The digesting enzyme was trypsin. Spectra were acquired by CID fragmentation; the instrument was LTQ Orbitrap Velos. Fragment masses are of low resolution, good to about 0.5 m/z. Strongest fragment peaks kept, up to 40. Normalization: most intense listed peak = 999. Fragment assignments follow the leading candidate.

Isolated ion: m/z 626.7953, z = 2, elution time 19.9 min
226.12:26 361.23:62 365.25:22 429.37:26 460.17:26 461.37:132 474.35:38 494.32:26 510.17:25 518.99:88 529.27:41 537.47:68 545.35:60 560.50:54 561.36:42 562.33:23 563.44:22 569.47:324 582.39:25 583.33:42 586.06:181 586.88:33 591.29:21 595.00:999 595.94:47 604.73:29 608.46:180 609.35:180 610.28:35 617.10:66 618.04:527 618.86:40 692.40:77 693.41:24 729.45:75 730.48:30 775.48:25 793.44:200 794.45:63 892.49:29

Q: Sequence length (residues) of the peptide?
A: 11 residues in total.

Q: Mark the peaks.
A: 618.04 = parent-H2O++, 569.47 = y10++, 793.44 = y7, 461.37 = y8++, 518.99 = y9++, 692.40 = y6, 794.45 = y7 isotope, 361.23 = y3, 545.35 = y5, 474.35 = y4, 892.49 = b8, 460.17 = b4, 775.48 = y7-H2O, 693.41 = y6 isotope

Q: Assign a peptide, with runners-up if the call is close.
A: DTDKTM[Oxidation]ALGER (confidence 0.99)

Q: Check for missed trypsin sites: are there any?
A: Yes: after K4 (1 in all).

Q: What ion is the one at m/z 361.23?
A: m/z 361.23 corresponds to y3, i.e. the last 3 residues (GER), charge 1+.

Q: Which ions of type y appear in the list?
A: y3, y4, y5, y6, y7, y8, y9 and y10.